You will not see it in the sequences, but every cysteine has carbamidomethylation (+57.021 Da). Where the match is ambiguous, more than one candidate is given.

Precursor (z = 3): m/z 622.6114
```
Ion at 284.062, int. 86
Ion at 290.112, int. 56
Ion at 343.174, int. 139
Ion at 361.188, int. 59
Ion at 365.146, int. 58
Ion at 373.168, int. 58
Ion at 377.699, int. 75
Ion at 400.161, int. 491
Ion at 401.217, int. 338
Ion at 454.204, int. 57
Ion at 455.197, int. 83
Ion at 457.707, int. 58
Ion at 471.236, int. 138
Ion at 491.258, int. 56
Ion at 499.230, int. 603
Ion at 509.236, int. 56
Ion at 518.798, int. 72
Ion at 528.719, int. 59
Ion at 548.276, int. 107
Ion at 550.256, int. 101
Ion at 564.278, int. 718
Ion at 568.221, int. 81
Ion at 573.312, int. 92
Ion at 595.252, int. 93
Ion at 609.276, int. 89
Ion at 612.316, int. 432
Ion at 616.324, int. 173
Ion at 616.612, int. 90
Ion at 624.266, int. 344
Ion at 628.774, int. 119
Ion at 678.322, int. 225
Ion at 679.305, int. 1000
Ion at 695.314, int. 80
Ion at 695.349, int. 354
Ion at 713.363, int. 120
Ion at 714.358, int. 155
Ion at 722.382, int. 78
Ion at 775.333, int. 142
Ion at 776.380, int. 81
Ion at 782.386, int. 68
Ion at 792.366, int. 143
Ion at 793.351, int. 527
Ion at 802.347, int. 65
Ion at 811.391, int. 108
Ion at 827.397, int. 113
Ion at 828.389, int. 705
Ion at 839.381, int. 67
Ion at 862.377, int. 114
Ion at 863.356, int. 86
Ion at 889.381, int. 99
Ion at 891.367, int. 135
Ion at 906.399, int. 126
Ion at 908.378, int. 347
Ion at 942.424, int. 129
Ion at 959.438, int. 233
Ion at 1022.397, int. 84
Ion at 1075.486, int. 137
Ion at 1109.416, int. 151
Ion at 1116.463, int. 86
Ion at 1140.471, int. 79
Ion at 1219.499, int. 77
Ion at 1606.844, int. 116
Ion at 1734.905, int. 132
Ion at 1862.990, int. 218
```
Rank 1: FDHVITN(deam)MNNNYEPR isolated at M+1
ID confidence: probable
Molecular formula: C80H117N23O27S
Cleavages seen: 10 of 14
Protein match: Complement C1q subcomponent subunit B (C1QB, P02746)
Residues: 142-156
Species: Homo sapiens
Neutral mass: 1864.812 Da (M+1 peak)
Order not shown by the fragments: F1-H3, E13-R15
Ions assigned:
564.278	y4
828.389	b7
499.230	b4
793.351	y13-NH3^2+
400.161	b3
612.316	b5
695.349	b6-H2O
401.217	y3
959.438	b8
678.322	y5
792.366	y6
775.333	y6-NH3
471.236	a4
906.399	y7
713.363	b6
889.381	y7-NH3
616.612	prec-NH3^3+

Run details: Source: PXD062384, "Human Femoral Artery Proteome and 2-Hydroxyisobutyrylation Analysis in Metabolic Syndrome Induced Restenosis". The sample comes from Homo sapiens. The digestion used trypsin. For these measurements the instrument was timsTOF Pro. Fragment m/z values are singly charged equivalents where a charge could be assigned, and as recorded otherwise.